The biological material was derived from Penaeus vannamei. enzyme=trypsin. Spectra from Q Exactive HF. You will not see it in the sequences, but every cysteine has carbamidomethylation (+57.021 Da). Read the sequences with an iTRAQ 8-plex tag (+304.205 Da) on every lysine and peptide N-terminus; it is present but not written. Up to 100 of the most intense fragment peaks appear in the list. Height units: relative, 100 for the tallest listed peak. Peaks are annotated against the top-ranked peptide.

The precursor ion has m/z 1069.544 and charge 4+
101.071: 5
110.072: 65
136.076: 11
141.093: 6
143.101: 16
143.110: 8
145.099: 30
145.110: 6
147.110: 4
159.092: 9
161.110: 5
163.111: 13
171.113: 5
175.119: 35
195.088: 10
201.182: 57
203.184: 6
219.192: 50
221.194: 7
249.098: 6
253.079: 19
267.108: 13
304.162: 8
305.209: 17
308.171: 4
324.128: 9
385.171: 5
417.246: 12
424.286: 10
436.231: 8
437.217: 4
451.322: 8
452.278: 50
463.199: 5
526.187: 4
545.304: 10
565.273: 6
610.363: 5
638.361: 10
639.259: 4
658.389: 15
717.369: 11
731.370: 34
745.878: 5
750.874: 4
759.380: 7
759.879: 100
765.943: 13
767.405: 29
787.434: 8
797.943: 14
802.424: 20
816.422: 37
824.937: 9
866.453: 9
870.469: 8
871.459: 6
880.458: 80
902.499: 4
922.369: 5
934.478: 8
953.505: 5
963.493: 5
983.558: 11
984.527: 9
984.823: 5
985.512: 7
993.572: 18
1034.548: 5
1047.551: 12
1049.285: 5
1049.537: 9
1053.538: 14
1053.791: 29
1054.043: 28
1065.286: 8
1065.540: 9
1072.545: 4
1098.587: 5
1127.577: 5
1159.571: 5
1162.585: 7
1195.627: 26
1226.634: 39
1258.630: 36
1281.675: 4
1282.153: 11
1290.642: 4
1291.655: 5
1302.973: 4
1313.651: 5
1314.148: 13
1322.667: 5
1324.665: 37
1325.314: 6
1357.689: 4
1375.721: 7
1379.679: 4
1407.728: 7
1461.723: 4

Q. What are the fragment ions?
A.
* 759.879 = b_10++
* 880.458 = b_12++
* 110.072 = immonium H
* 452.278 = b_1
* 1226.634 = y_19-CH4SO++
* 1324.665 = b_8
* 816.422 = b_11++
* 1258.630 = y_19++
* 175.119 = y_1
* 731.370 = b_9++
* 767.405 = b_3
* 1053.791 = parent-CH4SO++++ isotope
* 1054.043 = parent-CH4SO++++ 2nd isotope
* 1195.627 = b_7
* 993.572 = b_5
* 658.389 = y_5
* 1053.538 = parent-CH4SO++++
* 797.943 = y_10++
* 765.943 = y_10-CH4SO++
* 1314.148 = y_20-NH3++
* 267.108 = int(EH)
* 417.246 = y_3
* 1047.551 = y_8
* 983.558 = y_8-CH4SO
* 136.076 = immonium Y
* 638.361 = b_2
* 424.286 = a_1
* 545.304 = y_4
* 195.088 = int(HG)
* 324.128 = int(EHG)
* 1065.540 = parent-NH3++++ isotope
* 159.092 = immonium W
* 787.434 = y_6
* 436.231 = int(HGIQ)
* 304.162 = y_2
* 934.478 = y_7
* 1065.286 = parent-NH3++++
* 870.469 = y_7-CH4SO
* 1407.728 = y_22++
* 1162.585 = y_9
* 1375.721 = y_22-CH4SO++
* 871.459 = b_12-H2O++
* 249.098 = int(EH-H2O)
* 1098.587 = y_9-CH4SO
* 101.071 = immonium Q
* 171.113 = int(GI)
* 385.171 = int(PTGE)
* 1159.571 = y_17++
* 1313.651 = y_20-H2O++
* 1127.577 = y_17-CH4SO++
* 610.363 = a_2
* 1322.667 = y_20++
* 437.217 = int(EHGI)
* 750.874 = b_10-H2O++
* 308.171 = int(HGI)
* 1461.723 = b_9
* 1072.545 = b_16++

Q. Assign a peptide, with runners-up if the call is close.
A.
  FWEIISDEHGIQPTGEYTGTDKDLM[Oxidation]ELQLER (confidence 0.99)